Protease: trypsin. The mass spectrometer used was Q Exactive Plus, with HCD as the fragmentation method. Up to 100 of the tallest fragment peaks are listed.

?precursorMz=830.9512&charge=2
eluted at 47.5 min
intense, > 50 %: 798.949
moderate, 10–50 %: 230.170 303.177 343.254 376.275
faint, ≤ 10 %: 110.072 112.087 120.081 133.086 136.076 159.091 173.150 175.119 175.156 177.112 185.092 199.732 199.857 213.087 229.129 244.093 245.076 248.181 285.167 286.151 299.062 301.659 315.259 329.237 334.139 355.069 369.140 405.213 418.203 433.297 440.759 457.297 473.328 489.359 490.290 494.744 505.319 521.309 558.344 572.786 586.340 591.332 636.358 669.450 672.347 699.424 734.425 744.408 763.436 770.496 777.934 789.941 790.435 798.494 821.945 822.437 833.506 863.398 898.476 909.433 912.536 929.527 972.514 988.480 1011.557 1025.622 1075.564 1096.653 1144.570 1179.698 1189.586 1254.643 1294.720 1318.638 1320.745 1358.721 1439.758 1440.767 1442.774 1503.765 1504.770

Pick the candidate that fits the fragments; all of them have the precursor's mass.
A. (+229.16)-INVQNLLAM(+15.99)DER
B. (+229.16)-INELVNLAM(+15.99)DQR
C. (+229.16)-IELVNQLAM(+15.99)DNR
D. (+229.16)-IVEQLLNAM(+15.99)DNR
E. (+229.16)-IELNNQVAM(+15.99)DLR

Option B: (+229.16)-INELVNLAM(+15.99)DQR.

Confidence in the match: 0.99
Ion assignments:
y1: 175.119
y2: 303.177
y3: 418.203
y7: 863.398
y9: 1075.564
y11: 1318.638
b1: 343.254
b2: 457.297
b3: 586.340
b4: 699.424
b5: 798.494
b6: 912.536
b7: 1025.622
b8: 1096.653
b10: 1358.721
y2-H2O: 285.167
y2-NH3: 286.151
y8-CH4SO: 898.476
y9-CH4SO: 1011.557
y11-CH4SO: 1254.643
b9-CH4SO: 1179.698
b10-CH4SO: 1294.720
a1: 315.259
a3: 558.344
a5: 770.496
parent-CH4SO^2: 798.949
parent-H2O^2: 821.945
parent-NH3^2: 822.437
R-NH3 immonium: 112.087
tag ion: 230.170